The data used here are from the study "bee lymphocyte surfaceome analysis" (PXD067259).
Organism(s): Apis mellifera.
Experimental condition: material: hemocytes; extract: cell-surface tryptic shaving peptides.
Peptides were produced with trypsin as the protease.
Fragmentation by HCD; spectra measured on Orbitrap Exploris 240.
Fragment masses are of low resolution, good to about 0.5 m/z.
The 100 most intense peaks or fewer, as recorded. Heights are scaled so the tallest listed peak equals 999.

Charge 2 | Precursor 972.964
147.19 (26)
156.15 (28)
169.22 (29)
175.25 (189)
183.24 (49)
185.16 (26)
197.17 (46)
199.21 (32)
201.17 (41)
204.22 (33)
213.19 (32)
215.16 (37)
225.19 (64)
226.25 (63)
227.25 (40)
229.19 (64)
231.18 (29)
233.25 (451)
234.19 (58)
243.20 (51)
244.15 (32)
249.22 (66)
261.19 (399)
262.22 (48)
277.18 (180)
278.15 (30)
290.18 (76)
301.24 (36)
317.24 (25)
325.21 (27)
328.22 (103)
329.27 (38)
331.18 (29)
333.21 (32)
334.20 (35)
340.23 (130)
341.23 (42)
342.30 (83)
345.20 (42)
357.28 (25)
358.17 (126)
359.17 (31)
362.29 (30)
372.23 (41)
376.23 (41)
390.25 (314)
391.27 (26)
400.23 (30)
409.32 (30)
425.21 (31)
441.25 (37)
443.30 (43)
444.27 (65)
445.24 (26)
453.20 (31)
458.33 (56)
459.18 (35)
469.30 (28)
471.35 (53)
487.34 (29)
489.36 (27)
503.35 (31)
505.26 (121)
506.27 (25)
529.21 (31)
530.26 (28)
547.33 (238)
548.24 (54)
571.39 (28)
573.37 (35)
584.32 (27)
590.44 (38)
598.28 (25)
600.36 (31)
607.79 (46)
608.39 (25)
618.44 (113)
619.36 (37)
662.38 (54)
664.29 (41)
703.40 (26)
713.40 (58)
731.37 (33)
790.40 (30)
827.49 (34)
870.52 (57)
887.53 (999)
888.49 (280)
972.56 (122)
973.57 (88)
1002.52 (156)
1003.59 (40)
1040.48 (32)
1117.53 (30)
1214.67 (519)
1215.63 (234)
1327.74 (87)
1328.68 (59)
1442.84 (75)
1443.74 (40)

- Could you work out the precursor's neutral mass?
  Mass (neutral) 1943.913 Da, computed as (m/z − 1.00728) × 2.

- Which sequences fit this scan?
  LFELDLPDDPKDQEDR (firm, 99%)

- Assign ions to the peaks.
  175.25 is y1 | 290.18 is y2 | 547.33 is y4 | 662.38 is y5 | 790.40 is y6 | 887.53 is y7 | 1002.52 is y8 | 1117.53 is y9 | 1214.67 is y10 | 1327.74 is y11 | 261.19 is b2 | 390.25 is b3 | 503.35 is b4 | 618.44 is b5 | 870.52 is y7-NH3 | 243.20 is b2-H2O | 372.23 is b3-H2O | 600.36 is b5-H2O | 233.25 is a2 | 362.29 is a3 | 590.44 is a5 | 703.40 is a6 | 391.27 is b3 13C | 548.24 is y4 13C | 619.36 is b5 13C | 888.49 is y7 13C | 1003.59 is y8 13C | 1215.63 is y10 13C | 1328.68 is y11 13C

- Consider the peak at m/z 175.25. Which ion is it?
  m/z 175.25 is y1: the last residue (R), charge 1+.

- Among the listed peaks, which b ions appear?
  b2, b3, b4 and b5.

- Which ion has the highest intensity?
  Peak m/z 887.53 -> y7: the last 7 residues (PKDQEDR), charge 1+.

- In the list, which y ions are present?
  y1, y2, y4, y5, y6, y7, y8, y9, y10 and y11.